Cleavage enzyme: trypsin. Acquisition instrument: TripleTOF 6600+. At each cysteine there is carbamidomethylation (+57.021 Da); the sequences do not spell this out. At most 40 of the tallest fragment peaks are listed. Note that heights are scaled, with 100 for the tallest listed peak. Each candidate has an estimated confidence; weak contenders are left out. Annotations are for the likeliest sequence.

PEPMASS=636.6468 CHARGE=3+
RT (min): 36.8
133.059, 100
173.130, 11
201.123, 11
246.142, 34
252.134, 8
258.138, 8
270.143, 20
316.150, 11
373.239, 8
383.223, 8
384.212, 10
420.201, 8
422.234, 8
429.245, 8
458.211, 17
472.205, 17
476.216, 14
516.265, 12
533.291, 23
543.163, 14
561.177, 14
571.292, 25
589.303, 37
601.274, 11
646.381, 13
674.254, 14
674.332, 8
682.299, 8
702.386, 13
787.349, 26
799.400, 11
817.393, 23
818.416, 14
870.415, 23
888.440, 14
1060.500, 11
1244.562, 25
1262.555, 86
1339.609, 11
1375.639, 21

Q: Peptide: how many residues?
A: Length: 19 residues.

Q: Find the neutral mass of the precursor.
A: Mass (neutral) 1906.919 Da, computed as (m/z − 1.00728) × 3.

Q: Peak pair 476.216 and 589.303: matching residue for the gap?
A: They sit 113.087 apart, and that matches leucine or isoleucine (L/I) (residue mass 113.084).

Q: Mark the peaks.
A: 133.06 = y1 +N, 246.14 = y2 +I, 420.20 = y4 +SS, 533.29 = y5 +L, 646.38 = y6 +I, 476.22 = b5, 589.30 = b6 +I, 702.39 = b7 +L, 888.44 = b9 +DA, 1060.50 = b11 +GD, 1262.56 = b13 +SD, 1375.64 = b14 +I, 316.15 = y3-NH3, 516.27 = y5-NH3, 458.21 = b5-H2O, 571.29 = b6-H2O, 799.40 = b8-H2O, 1244.56 = b13-H2O, 201.12 = int SI

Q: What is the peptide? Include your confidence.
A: VGTMSILDAGDSDILSSIN, 0.99

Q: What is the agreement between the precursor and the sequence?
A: With a calculated m/z of 636.6471, the error comes to -0.4 ppm.

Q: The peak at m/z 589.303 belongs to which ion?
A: You are looking at b6 at m/z 589.303, which corresponds to the first 6 residues (VGTMSI), charge 1+.

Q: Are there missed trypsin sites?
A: None present.

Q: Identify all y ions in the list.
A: y1, y2, y4, y5 and y6.